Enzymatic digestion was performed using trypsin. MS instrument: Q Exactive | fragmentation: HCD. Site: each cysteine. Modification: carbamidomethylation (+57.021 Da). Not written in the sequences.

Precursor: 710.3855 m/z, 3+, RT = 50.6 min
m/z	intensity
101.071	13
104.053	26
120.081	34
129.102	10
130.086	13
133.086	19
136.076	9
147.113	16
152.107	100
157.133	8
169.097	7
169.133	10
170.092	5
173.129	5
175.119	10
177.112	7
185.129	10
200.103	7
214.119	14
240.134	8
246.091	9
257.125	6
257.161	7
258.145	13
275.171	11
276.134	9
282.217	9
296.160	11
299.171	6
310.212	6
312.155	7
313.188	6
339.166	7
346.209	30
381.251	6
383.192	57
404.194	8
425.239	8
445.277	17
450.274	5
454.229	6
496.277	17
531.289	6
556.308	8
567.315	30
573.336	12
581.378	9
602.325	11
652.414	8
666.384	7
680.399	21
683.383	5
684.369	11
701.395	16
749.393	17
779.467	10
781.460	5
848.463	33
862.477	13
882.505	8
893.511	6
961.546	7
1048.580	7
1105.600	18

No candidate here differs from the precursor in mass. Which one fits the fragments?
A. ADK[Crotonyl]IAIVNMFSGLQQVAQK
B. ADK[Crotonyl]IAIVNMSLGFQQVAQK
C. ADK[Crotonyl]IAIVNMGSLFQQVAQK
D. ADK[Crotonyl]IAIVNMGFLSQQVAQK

ADK[Crotonyl]IAIVNMGSLFQQVAQK, option C. Matched b and y ions per candidate: 13 for A, 14 for B, 16 for C and 14 for D.

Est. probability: 0.90
Fragment ions: 147.113 = y1 | 275.171 = y2 | 346.209 = y3 | 445.277 = y4 | 573.336 = y5 | 701.395 = y6 | 848.463 = y7 | 961.546 = y8 | 1048.580 = y9 | 1105.600 = y10 | 383.192 = b3 | 496.277 = b4 | 567.315 = b5 | 680.399 = b6 | 779.467 = b7 | 893.511 = b8 | 129.102 = y1-H2O | 130.086 = y1-NH3 | 257.161 = y2-H2O | 258.145 = y2-NH3 | 556.308 = y5-NH3 | 684.369 = y6-NH3 | 157.133 = int IA-CO | 185.129 = int IA | 200.103 = int AQ | 214.119 = int VN | 246.091 = int NM | 257.125 = int QQ | 276.134 = int FQ | 282.217 = int K[Crotonyl]I-CO | 299.171 = int QVA | 310.212 = int K[Crotonyl]I | 312.155 = int DK[Crotonyl] | 381.251 = int K[Crotonyl]IA | 404.194 = int FQQ | 425.239 = int DK[Crotonyl]I | 101.071 = imm Q | 104.053 = imm M | 120.081 = imm F